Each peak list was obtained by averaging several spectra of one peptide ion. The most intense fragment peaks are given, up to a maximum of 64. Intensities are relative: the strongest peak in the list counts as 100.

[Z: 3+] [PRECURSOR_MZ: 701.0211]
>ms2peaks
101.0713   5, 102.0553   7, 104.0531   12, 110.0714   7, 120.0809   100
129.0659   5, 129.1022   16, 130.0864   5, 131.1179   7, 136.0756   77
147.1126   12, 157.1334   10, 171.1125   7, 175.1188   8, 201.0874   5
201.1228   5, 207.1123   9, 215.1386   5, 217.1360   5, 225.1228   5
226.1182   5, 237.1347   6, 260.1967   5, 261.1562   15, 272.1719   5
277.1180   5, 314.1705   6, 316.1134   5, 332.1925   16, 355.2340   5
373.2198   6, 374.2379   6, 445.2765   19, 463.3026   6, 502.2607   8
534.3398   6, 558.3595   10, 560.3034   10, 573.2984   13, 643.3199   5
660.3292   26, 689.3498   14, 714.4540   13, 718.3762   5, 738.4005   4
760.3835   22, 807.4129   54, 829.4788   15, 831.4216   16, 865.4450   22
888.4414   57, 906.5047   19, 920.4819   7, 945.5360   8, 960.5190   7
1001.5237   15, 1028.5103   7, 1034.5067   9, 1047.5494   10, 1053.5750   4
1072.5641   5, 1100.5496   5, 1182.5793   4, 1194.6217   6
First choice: LQ[Deamidated]ISFFEYALGAAEDIANK - 99%
Molecular formula: C97H145N21O31; Intensity explained: 55%; Bonds covered: 11 of 18; From protein: Inducible lysine decarboxylase (cadA, P0A9H3); Location: 98-116
Matched peaks:
m/z 147.11: y1
m/z 261.16: y2
m/z 332.19: y3
m/z 445.28: y4
m/z 560.30: y5
m/z 689.35: y6
m/z 760.38: y7
m/z 831.42: y8
m/z 888.44: y9
m/z 1001.52: y10
m/z 1072.56: y11
m/z 129.10: y1-18
m/z 130.09: y1-17
m/z 225.12: b2-18
m/z 215.14: a2
m/z 101.07: internal GA-28
m/z 129.07: internal GA
m/z 171.11: internal LG
m/z 201.09: internal AE
m/z 201.12: internal IS
m/z 277.12: internal FE
m/z 316.11: internal AED
m/z 102.06: E immonium
m/z 120.08: F immonium
m/z 136.08: Y immonium

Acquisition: organism=Escherichia coli. Fragmentation used: HCD.